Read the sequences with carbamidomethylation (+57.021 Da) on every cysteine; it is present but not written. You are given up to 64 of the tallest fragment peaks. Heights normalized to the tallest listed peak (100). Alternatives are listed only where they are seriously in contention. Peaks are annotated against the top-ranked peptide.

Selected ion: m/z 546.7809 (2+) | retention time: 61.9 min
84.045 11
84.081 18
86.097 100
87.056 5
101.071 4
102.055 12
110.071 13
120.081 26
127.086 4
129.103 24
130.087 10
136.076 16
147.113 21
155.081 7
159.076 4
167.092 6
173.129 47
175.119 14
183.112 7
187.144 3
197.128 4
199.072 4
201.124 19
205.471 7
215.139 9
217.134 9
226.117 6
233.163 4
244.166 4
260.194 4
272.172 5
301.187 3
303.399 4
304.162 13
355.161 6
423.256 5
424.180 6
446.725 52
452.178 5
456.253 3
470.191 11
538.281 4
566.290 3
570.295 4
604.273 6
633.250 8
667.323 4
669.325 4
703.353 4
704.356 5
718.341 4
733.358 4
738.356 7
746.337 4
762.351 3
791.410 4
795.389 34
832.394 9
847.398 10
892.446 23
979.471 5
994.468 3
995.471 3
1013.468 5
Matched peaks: y1 +K 147.113, y2 +I 260.194, y3 +Y 423.256, y4 +D 538.281, y5 +E 667.323, y6 +A 738.356, y7 +G 795.389, y8 +P 892.446, y8^2 446.725, b2 +SL 201.124, y1-H2O 129.103, y1-NH3 130.087, b2-H2O 183.112, a2 173.129, PG-CO internal 127.086, PG internal 155.081, PGA internal 226.117, PGAE internal 355.161, PGAEDY internal 633.250, imm(E-H2O) 84.045, imm(K-NH3) 84.081, imm(L/I) 86.097, imm(E) 102.055, imm(Y) 136.076
Best hit: SLPGAEDYIK
P(correct): 99%
Mods: none
Chemical formula: C49H77N11O17
Calculated monoisotopic mass: 1091.5499 Da
Explained intensity: 64%
Bonds covered: 8 of 9
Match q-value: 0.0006
Taxon: Homo sapiens
Neutral mass: 1091.547 Da
Order not fixed by the main ion series: S1-L2

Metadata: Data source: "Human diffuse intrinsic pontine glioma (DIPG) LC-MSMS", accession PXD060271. Origin (species): Homo sapiens. Sample conditions: material: cells; extract: anti-Flag immunoprecipitation. The peptides result from digestion with trypsin. Mass spectrometer: Q Exactive HF. Fragmentation method: HCD.